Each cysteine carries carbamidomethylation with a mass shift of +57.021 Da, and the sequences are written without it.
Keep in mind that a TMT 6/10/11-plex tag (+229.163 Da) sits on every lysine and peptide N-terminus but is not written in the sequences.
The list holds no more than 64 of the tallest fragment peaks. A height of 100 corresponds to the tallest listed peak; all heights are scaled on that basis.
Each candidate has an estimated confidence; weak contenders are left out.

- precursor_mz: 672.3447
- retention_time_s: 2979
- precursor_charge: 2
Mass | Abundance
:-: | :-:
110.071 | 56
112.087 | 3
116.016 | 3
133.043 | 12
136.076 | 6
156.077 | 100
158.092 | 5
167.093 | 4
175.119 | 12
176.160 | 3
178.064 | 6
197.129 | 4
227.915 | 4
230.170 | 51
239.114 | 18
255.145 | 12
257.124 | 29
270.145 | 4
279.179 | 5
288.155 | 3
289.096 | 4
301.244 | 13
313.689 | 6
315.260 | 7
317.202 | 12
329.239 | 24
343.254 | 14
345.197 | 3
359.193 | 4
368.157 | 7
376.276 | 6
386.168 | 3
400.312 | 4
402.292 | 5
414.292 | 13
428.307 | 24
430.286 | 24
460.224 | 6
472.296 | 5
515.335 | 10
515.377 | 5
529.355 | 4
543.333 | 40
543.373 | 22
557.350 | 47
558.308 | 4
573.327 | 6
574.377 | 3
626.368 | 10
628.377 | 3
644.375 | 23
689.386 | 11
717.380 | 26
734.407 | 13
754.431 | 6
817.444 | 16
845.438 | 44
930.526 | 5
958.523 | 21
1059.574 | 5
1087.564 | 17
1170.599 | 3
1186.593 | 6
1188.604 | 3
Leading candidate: VVECQLETH
Chance of being right: 99%
Not ruled out: none close
Precursor mass error: -0.4 ppm | Intensity explained: 62% | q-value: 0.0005 | Protein: Serine/threonine-protein kinase WNK1 (WNK1, Q9H4A3) | Location: 1132-1140 | Cleavage: one end was not made by the enzyme | Stretches of unproven order: none
Annotated peaks: immonium H at 110.07, immonium C(cam) at 133.04, y1 at 156.08, whole tag at 230.17, y2-H2O at 239.11, y2 at 257.12, internal-CQ at 289.10, a1 at 301.24, b1 at 329.24, y3-H2O at 368.16, y3 at 386.17, a2 at 400.31, b2 at 428.31, a3 at 529.36, b3 at 557.35, a4 at 689.39, b4 at 717.38, a5 at 817.44, b5 at 845.44, a6 at 930.53, b6 at 958.52, a7 at 1059.57, b7 at 1087.56, b8-H2O at 1170.60, b8 at 1188.60

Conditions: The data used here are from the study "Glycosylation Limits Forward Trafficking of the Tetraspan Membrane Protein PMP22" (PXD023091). The sample under study is from Homo sapiens. Conditions of this sample: strain: HEK293; material: cell lysate; treatment: anti-myc co-immunoprecipitation (PMP22 bait); extract: anti-myc immunoprecipitate; method: TMT 6-plex, MudPIT LC-MS/MS. Proteolysis: trypsin. Spectra were acquired by HCD fragmentation.